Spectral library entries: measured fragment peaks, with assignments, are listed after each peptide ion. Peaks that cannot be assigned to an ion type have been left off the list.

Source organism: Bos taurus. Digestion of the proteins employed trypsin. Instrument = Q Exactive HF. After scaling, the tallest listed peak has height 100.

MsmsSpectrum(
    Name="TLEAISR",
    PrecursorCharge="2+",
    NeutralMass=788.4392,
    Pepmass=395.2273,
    mz_values=[74.061, 84.045, 86.097, 102.055, 173.129, 175.119, 187.144, 197.128, 201.087, 201.123, 215.139, 243.134, 245.124, 262.150, 344.182, 358.211, 375.236, 446.272, 557.305, 575.314, 688.396],
    intensity_values=[8, 3, 21, 2, 2, 6, 100, 1, 2, 1, 22, 3, 4, 6, 1, 1, 5, 21, 5, 53, 2],
    annotation=["a1", "imm E-H2O", "imm L/I", "imm E", "int(IS-CO)", "y1", "a2", "b2-H2O", "int(EA)", "int(IS)", "b2", "int(LE)", "y2-NH3", "y2", "b3", "y3-NH3", "y3", "y4", "y5-H2O", "y5", "y6"]
)
Confidence: firm, 99%

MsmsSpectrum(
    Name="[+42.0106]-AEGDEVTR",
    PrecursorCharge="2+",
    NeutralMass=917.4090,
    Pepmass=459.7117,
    mz_values=[72.081, 74.060, 84.045, 86.060, 88.040, 102.055, 114.055, 175.119, 276.167, 375.234, 504.276, 676.332],
    intensity_values=[71, 13, 26, 30, 21, 100, 48, 55, 40, 25, 37, 66],
    annotation=["imm V", "imm T", "imm E-H2O", "a1", "imm D", "imm E", "b1", "y1", "y2", "y3", "y4", "y6"]
)
Confidence: firm, 99%

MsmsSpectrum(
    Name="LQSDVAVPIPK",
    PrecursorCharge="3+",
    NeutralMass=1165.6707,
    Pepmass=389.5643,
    mz_values=[84.081, 86.097, 101.071, 129.102, 130.087, 143.118, 147.113, 171.113, 183.149, 211.144, 216.098, 226.155, 227.655, 242.150, 244.166, 302.135, 313.114, 331.125, 357.249, 373.172, 426.198, 444.209, 454.302, 543.276, 553.371, 596.308, 614.315],
    intensity_values=[8, 24, 4, 15, 4, 3, 19, 3, 12, 6, 2, 16, 20, 12, 100, 7, 2, 4, 3, 9, 2, 6, 26, 7, 4, 4, 6],
    annotation=["imm K-NH3", "imm L/I", "imm Q", "y1-H2O", "y1-NH3", "int(VA-CO)", "y1", "int(VA)", "int(PI-CO)", "int(PI)", "int(QS)", "y2-H2O", "y4++", "b2", "y2", "int(SDV)", "int(QSD-H2O)", "int(QSD)", "y3", "int(SDVA)", "b4-H2O", "b4", "y4", "b5", "y5", "b6-H2O", "b6"]
)
Confidence: firm, 99%

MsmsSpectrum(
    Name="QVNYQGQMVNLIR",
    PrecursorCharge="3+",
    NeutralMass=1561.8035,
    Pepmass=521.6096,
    mz_values=[136.076, 175.119, 186.088, 200.139, 228.134, 288.204, 325.153, 342.174, 401.287, 488.216, 505.244, 515.330, 614.397, 615.294, 633.301, 745.437, 818.381, 913.486, 930.522],
    intensity_values=[56, 59, 20, 18, 18, 23, 15, 12, 22, 12, 25, 100, 82, 10, 11, 65, 10, 11, 12],
    annotation=["imm Y", "y1", "int(QG)", "a2", "b2", "y2", "b3-NH3", "b3", "y3", "b4-NH3", "b4", "y4", "y5", "b5-H2O", "b5", "y6", "b7", "y8-NH3", "y8"]
)
Confidence: firm, 99%

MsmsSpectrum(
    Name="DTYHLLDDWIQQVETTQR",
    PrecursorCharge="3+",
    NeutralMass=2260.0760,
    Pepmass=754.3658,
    mz_values=[159.092, 175.119, 201.123, 228.135, 229.118, 242.150, 257.124, 486.247, 505.271, 517.201, 630.289, 634.314, 733.387, 743.371, 858.394, 861.438, 972.468, 973.421, 989.502, 1131.504, 1159.503, 1272.595],
    intensity_values=[85, 50, 21, 18, 23, 31, 20, 27, 51, 20, 28, 100, 88, 22, 18, 64, 41, 88, 64, 39, 89, 45],
    annotation=["imm W", "y1", "int(LD-CO)", "int(QV)", "int(LD)", "int(IQ)", "int(QQ)", "y8-H2O++", "y4", "b4", "b5", "y5", "y6", "b6", "b7", "y7", "y8-NH3", "b8", "y8", "a9", "b9", "b10"]
)
Confidence: firm, 99%